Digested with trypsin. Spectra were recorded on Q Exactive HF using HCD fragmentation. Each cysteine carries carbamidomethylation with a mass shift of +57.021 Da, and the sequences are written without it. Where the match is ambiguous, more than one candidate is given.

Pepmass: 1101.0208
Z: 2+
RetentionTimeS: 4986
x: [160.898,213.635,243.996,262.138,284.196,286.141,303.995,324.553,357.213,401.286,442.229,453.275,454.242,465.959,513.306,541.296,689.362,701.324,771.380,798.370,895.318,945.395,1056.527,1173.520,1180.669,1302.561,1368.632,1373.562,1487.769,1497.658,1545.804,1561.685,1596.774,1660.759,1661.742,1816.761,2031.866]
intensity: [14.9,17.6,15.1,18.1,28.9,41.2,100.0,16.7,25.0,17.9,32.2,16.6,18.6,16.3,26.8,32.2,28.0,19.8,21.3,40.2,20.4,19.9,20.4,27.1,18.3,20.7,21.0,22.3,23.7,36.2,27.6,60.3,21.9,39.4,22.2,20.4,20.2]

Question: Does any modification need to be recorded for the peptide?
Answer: Yes. To be listed: oxidation on M14.

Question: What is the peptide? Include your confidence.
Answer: {"VEGVGVVTSAELDM(+15.99)PFYEDK": "very strong, 99%"}

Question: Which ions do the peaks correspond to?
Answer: y2 = 262.138 | b3 = 286.141 | int GVVT = 357.213 | b5 = 442.229 | a6 = 513.306 | b6 = 541.296 | y5 = 701.324 | y6 = 798.370 | y7 = 945.395 | y9 = 1173.520 | y10 = 1302.561 | y13 = 1561.685 | y14 = 1660.759

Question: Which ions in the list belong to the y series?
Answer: y2, y5, y6, y7, y9, y10, y13 and y14.

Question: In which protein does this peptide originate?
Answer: Microtubule-associated protein (MAP2, F1MEW3), residues 715 to 734.

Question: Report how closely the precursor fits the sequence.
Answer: The m/z should be 1101.0196 in theory, so the error is +1.1 ppm.

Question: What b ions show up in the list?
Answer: b3, b5 and b6.